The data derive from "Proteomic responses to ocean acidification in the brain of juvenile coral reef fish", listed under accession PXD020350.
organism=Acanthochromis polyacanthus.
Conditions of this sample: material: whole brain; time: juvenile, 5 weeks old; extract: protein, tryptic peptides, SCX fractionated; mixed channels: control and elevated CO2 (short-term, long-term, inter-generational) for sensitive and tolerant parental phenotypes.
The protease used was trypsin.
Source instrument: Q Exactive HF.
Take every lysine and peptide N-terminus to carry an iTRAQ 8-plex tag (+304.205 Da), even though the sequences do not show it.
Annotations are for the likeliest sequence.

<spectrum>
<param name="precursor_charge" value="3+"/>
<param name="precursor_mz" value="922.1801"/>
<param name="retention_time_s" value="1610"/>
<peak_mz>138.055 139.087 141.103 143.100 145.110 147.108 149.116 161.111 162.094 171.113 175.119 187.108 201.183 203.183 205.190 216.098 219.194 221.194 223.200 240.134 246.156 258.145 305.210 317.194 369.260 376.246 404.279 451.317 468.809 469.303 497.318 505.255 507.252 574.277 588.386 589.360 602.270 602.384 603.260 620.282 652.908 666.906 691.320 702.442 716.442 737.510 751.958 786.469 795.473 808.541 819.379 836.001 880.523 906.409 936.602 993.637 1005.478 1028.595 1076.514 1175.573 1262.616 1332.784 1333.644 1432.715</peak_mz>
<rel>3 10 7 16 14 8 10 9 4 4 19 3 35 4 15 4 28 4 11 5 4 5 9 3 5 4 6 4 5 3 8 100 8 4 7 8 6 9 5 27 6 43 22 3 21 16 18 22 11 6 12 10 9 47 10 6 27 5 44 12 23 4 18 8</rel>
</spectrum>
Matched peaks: VA internal 171.11, y1 175.12, SV internal 187.11, SQ internal 216.10, VAS-18 internal 240.13, y2 246.16, VAS internal 258.15, tag ion 305.21, y3 317.19, b1(2+) 369.26, b3(2+) 468.81, b4(2+) 497.32, y5 505.26, b6(2+) 602.38, y6-17 603.26, y6 620.28, b7(2+) 666.91, y7 691.32, b8(2+) 716.44, b1 737.51, b9(2+) 751.96, b10-18(2+) 786.47, b10(2+) 795.47, b2 808.54, y8 819.38, b11-18(2+) 836.00, b12(2+) 880.52, y9 906.41, b3 936.60, b4 993.64, y10 1005.48, b15-18(2+) 1028.60, y11 1076.51, y12 1175.57, y13 1262.62, y14 1333.64, y15 1432.72
Proposed peptides:
1. KAQGPLEVASVAVSQAN[Deamidated]GMAAR, probability 99%
Modified residues: deamidation on N17 | Elemental formula: C104[13C]14H202N34[15N]2O37S | Precursor mass error: +0.8 ppm | Matched intensity: 71% | Bond coverage: 19 of 21 | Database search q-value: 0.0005 | Taxon: Acanthochromis polyacanthus | Stretches of unproven order: P5-L6, G18-M19